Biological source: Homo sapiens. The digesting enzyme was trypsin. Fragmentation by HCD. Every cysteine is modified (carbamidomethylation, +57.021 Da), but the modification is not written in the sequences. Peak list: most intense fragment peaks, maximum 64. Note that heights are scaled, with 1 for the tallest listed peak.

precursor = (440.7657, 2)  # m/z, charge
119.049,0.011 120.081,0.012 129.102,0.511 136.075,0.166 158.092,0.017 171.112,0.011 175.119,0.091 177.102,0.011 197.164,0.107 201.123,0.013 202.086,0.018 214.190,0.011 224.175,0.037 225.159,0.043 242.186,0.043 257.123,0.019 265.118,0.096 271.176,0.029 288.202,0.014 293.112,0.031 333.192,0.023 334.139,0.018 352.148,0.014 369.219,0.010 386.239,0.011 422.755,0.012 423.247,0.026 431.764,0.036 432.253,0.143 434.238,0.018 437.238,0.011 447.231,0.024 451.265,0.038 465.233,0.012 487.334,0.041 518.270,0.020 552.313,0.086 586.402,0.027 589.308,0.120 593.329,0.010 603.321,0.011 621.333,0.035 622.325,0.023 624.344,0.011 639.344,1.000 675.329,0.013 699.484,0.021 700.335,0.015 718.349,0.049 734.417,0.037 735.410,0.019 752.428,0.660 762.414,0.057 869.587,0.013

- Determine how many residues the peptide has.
  Residues: 7.

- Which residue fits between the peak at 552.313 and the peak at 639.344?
  The spacing of 87.031 matches serine (S), whose residue mass is 87.032.

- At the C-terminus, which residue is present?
  Arginine [R].

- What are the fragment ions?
  175.12 = y(1) +R, 288.20 = y(2) +I, 451.27 = y(3) +Y, 552.31 = y(4) +T, 639.34 = y(5) +S, 752.43 = y(6) +L, 242.19 = b(2) +KL, 593.33 = b(5) +STY, 158.09 = y(1)-NH3, 271.18 = y(2)-NH3, 434.24 = y(3)-NH3, 621.33 = y(5)-H2O, 734.42 = y(6)-H2O, 224.18 = b(2)-H2O, 225.16 = b(2)-NH3, 214.19 = a(2), 431.76 = parent-H2O^2, 432.25 = parent-NH3^2, 201.12 = int(LS), 265.12 = int(TY), 334.14 = int(STY-H2O), 352.15 = int(STY), 465.23 = int(LSTY), 136.08 = imm. Y

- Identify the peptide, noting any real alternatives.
  KLSTYIR (99%)
Likely also present: YEAANWK/2 at m/z 441.21, with 293.11 = b(2), 333.19 = y(2), 447.23 = y(3), 518.27 = y(4), 589.31 = y(5), 718.35 = y(6)